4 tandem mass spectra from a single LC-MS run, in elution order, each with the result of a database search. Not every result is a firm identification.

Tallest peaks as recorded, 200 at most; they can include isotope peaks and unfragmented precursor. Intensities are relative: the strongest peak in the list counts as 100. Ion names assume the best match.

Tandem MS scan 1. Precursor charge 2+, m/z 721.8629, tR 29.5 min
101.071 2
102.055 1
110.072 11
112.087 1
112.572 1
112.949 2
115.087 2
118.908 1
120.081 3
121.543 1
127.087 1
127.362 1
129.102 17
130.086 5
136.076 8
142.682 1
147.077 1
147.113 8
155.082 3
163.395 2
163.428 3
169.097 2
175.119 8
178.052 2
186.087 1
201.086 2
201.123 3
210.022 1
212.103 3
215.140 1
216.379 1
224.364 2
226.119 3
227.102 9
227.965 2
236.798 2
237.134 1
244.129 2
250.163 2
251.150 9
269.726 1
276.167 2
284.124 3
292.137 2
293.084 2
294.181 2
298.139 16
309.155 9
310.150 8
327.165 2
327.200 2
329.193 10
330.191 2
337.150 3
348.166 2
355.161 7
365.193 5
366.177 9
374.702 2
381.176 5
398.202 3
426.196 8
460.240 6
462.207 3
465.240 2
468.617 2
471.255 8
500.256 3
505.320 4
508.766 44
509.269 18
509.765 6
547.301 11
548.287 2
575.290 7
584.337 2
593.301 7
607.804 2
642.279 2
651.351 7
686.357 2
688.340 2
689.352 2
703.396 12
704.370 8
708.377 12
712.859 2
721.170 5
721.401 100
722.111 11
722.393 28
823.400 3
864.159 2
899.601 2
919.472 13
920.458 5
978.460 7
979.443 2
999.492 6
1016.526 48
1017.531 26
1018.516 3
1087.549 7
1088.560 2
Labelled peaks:
mz,ion
1016.526,y(10)
508.766,y(10)^2+
1017.531,y(10) isotope
509.269,y(10)^2+ isotope
298.139,PEA internal
919.472,y(9)
708.377,y(7)
329.193,y(3)
309.155,PPN internal
366.177,PPNG internal
426.196,b(5)
175.119,y(1)
651.351,y(6)
355.161,b(4)
460.240,y(9)^2+
999.492,y(10)-NH3
337.150,b(4)-H2O
500.256,y(10)-NH3^2+
284.124,GPE internal
398.202,a(5)
226.119,b(3)
327.165,a(4)
101.071,a(2)
102.055,immonium E
112.087,immonium R-NH3
Rank 1: AGPEAPPNGPPQPGR picked at isotope +1 (confidence 99%)
Measured neutral mass: 1441.711 Da (M+1 peak)

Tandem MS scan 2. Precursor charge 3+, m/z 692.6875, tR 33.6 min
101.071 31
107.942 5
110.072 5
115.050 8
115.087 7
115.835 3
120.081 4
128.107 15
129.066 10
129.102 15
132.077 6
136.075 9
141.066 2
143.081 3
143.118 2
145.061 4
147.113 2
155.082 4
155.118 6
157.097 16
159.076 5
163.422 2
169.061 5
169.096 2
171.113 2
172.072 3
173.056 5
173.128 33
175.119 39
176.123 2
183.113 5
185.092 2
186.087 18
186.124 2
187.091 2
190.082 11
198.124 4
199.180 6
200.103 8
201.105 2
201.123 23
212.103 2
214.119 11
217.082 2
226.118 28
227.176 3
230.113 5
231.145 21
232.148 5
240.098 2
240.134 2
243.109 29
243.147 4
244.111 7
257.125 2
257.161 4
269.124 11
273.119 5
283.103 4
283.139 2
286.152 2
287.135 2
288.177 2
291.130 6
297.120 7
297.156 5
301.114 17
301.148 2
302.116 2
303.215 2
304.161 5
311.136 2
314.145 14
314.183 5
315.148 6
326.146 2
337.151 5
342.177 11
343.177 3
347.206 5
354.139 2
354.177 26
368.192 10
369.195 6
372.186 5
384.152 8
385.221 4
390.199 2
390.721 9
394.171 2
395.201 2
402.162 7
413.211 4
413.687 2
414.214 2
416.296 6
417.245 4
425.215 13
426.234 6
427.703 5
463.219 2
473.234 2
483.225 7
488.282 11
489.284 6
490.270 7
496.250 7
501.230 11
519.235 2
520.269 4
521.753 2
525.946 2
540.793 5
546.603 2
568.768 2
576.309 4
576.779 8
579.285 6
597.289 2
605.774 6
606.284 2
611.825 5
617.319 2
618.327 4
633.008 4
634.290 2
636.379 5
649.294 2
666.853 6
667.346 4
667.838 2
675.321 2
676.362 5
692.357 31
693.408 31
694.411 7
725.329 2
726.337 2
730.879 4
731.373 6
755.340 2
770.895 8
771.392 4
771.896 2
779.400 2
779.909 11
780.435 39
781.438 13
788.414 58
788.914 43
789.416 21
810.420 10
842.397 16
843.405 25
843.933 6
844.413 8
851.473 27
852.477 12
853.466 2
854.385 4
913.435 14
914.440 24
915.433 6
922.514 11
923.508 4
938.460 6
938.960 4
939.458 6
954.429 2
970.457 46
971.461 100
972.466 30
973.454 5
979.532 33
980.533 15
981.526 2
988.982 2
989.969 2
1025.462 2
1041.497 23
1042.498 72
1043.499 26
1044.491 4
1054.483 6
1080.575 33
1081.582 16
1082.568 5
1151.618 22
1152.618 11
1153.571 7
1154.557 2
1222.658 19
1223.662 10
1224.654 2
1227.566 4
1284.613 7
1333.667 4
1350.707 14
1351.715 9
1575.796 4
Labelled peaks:
mz,ion
788.414,y(16)^2+
788.914,y(16)^2+ isotope
780.435,y(7)
175.119,y(1)
173.128,a(2)
1080.575,y(11)
979.532,y(10)
101.071,immonium Q
851.473,y(8)
354.177,b(4)-H2O
201.123,b(2)
1151.618,y(12)
789.416,y(16)^2+ 2nd isotope
1222.658,y(13)
301.114,NGQ[+0.9840] internal
1081.582,y(11) isotope
980.533,y(10) isotope
1350.707,y(14)
781.438,y(7) isotope
425.215,PQQA internal
852.477,y(8) isotope
501.230,b(5)
1152.618,y(12) isotope
779.909,y(16)-NH3^2+
922.514,y(9)
1223.662,y(13) isotope
136.075,immonium Y
390.721,y(7)^2+
1351.715,y(14) isotope
200.103,GAA internal
496.250,PQQAA internal
402.162,TNGQ[+0.9840] internal
483.225,b(5)-H2O
490.270,y(10)^2+
938.460,y(19)^2+
731.373,y(15)-NH3^2+
939.458,y(19)^2+ 2nd isotope
666.853,y(14)-H2O^2+
416.296,y(3)
426.234,y(8)^2+
843.933,y(17)-H2O^2+
540.793,y(11)^2+
273.119,TNG internal
372.186,b(4)
636.379,y(5)
347.206,y(6)^2+
230.113,ATG internal
611.825,y(13)^2+
297.156,b(3)-H2O
183.113,b(2)-H2O
667.346,y(14)-NH3^2+
730.879,y(15)-H2O^2+
576.309,y(12)^2+
938.960,y(19)^2+ isotope
1333.667,y(14)-NH3
212.103,ATG-H2O internal
176.123,y(1) isotope
1154.557,b(12)
301.148,AATG internal
779.400,y(16)-H2O^2+
303.215,y(2)
201.105,GAA internal isotope
988.982,y(20)^2+
287.135,GAAS internal
302.116,NGQ[+0.9840] internal isotope
473.234,a(5)
Rank 1: VTNGQ[+0.9840]PQQAATGAASGGYIKR (confidence 60%) or VTN[+0.9840]GQPQQAATGAASGGYIKR (confidence 40%)
Positional isomers that this scan does not fully resolve.
Organism: Sus scrofa
Measured neutral mass: 2075.041 Da

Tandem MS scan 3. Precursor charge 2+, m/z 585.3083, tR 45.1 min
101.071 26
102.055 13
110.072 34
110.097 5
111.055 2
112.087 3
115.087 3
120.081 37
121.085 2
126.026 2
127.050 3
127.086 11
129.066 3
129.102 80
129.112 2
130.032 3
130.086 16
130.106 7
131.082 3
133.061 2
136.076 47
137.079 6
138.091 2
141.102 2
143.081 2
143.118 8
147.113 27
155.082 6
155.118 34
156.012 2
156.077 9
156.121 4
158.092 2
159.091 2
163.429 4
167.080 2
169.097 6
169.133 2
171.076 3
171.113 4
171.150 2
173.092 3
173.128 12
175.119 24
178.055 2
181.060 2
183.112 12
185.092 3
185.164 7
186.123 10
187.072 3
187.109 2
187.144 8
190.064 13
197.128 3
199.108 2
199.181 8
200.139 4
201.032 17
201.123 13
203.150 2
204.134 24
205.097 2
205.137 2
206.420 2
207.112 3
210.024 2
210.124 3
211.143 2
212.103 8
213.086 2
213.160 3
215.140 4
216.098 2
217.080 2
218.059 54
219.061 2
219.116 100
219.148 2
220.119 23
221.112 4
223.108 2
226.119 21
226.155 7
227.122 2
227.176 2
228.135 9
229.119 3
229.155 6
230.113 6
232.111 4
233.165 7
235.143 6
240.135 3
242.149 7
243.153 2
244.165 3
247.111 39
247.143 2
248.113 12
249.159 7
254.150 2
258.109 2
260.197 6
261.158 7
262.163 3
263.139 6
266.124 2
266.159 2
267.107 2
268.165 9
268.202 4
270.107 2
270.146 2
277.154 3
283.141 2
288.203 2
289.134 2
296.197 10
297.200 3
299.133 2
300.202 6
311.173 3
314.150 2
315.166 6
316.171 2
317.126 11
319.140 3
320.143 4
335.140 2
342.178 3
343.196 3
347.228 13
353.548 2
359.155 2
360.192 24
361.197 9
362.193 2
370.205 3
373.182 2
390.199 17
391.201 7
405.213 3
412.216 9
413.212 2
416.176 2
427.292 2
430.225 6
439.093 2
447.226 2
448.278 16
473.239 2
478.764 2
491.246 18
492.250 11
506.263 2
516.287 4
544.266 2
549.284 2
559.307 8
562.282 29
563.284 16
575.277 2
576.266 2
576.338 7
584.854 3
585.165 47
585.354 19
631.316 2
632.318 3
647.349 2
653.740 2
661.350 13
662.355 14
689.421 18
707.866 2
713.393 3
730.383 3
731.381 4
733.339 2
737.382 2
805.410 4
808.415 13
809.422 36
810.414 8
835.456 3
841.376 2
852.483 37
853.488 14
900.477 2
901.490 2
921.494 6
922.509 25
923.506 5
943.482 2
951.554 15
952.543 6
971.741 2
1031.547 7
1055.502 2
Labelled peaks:
mz,ion
219.116,a(2)
129.102,y(1)-H2O
247.111,b(2)
120.081,immonium F
809.422,y(8) isotope
562.282,y(6)
147.113,y(1)
204.134,y(2)
360.192,b(3)
220.119,a(2) isotope
491.246,y(5)
390.199,y(4)
563.284,y(6) isotope
130.086,y(1)-NH3
662.355,y(7) isotope
808.415,y(8)
661.350,y(7)
102.055,immonium E
248.113,b(2) isotope
183.112,b(2)-CH4SO
492.250,y(5) isotope
186.123,y(2)-H2O
296.197,b(3)-CH4SO
361.197,b(3) isotope
212.103,ATG-H2O internal
391.201,y(4) isotope
921.494,y(9)
315.166,y(3)-H2O
230.113,ATG internal
297.200,b(3)-CH4SO isotope
473.239,y(5)-H2O
900.477,b(9)-CH4SO
544.266,y(6)-H2O
187.109,y(2)-NH3
205.137,y(2) isotope
316.171,y(3)-H2O isotope
359.155,ATGE internal
121.085,immonium F isotope
Rank 1: M[+15.9949]VIFVATGEGK picked at isotope +2 (confidence 99%)
Organism: Sus scrofa
Measured neutral mass: 1168.602 Da (M+2 peak)

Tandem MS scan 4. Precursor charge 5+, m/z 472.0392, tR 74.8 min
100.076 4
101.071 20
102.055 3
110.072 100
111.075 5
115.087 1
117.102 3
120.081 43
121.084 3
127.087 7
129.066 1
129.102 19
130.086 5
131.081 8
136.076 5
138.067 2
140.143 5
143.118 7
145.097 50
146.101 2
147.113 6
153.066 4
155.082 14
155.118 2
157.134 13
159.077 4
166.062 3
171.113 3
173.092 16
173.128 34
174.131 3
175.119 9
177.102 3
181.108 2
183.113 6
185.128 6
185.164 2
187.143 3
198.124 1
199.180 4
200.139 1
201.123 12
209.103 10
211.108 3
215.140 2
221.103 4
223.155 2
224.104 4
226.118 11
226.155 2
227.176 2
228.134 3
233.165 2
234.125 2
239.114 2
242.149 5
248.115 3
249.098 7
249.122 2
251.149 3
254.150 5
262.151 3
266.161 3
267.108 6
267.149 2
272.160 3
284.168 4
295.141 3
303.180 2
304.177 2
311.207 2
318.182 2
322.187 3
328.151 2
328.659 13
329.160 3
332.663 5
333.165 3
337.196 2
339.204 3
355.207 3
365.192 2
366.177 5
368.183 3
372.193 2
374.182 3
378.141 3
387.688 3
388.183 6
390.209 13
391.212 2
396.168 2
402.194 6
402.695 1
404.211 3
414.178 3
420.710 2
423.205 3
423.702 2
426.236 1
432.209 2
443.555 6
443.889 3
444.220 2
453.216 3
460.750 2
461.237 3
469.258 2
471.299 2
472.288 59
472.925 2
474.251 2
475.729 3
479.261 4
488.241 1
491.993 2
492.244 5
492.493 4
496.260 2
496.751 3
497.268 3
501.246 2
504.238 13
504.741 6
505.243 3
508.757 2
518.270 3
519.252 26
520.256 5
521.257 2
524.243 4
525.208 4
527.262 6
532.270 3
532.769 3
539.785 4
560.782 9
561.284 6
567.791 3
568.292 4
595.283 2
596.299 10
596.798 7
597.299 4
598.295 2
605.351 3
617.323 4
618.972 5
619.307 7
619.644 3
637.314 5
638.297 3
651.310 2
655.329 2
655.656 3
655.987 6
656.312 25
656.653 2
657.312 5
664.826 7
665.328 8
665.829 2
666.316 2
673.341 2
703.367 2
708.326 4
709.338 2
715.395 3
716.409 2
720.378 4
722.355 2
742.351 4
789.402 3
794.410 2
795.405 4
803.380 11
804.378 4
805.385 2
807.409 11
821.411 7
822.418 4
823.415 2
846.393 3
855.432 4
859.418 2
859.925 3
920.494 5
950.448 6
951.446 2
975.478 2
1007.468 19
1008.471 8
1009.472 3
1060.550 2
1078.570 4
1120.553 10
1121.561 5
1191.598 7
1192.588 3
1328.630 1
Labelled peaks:
mz,ion
110.072,immonium H
145.097,a(2)
120.081,immonium F
173.128,TV-CO internal
519.252,y(4)
656.312,y(5)
101.071,immonium Q
1007.468,y(8)
173.092,b(2)
155.082,b(2)-H2O
328.659,y(5)^2+
504.238,y(8)^2+
390.209,y(3)
157.134,AL-CO internal
201.123,TV internal
803.380,y(6)
596.299,y(10)^2+
209.103,HA internal
1120.553,y(9)
175.119,y(1)
560.782,y(9)^2+
1008.471,y(8) isotope
665.328,y(11)^2+ isotope
596.798,y(10)^2+ isotope
619.307,y(15)^3+ isotope
249.098,HE-H2O internal
143.118,LG-CO internal
1191.598,y(10)
664.826,y(11)^2+
655.987,b(17)^3+
443.555,y(11)^3+
504.741,y(8)^2+ isotope
402.194,y(6)^2+
527.262,HEFL internal
185.128,AL internal
950.448,y(7)
561.284,y(9)^2+ isotope
267.108,HE internal
183.113,TV-H2O internal
657.312,y(5) isotope
1121.561,y(9) isotope
618.972,y(15)^3+
520.256,y(4) isotope
254.150,ATV-H2O internal
242.149,ALG internal
111.075,immonium H isotope
597.299,y(10)^2+ 2nd isotope
804.378,y(6) isotope
251.149,LH internal
272.160,ATV internal
638.297,y(5)-H2O
505.243,y(8)^2+ 2nd isotope
262.151,y(2)
329.160,y(5)^2+ isotope
121.084,immonium F isotope
443.889,y(11)^3+ isotope
322.187,LHA internal
475.729,y(7)^2+
414.178,HEF internal
102.055,immonium E
295.141,FF internal
518.270,b(14)^3+
859.925,y(14)^2+ isotope
228.134,VQ internal
619.644,y(15)^3+ 2nd isotope
171.113,LG internal
1009.472,y(8) 2nd isotope
174.131,TV-CO internal isotope
239.114,HE-CO internal
181.108,HA-CO internal
146.101,a(2) isotope
365.192,VQH internal
396.168,HEF-H2O internal
501.246,y(4)-H2O
391.212,y(3) isotope
469.258,FLHA internal
703.367,b(13)^2+
859.418,y(14)^2+
805.385,y(6) 2nd isotope
951.446,y(7) isotope
444.220,y(11)^3+ 2nd isotope
318.182,LGF internal
665.829,y(11)^2+ 2nd isotope
223.155,LH-CO internal
267.149,FF-CO internal
521.257,y(4) 2nd isotope
402.695,y(6)^2+ isotope
200.139,VQ-CO internal
Rank 1: TATVQHEFLHALGFFHEQSR picked at isotope +1 (confidence 95%)
Measured neutral mass: 2355.160 Da (M+1 peak)

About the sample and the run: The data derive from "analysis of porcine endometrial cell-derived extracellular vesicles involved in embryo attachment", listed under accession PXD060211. Sampled organism(s): Sus scrofa domesticus. Conditions of this sample: strain: primary endometrial cells; material: extracellular vesicles from cell culture medium; medium: DMEM without fetal bovine serum. Cleaved with trypsin. The instrument used was Q Exactive.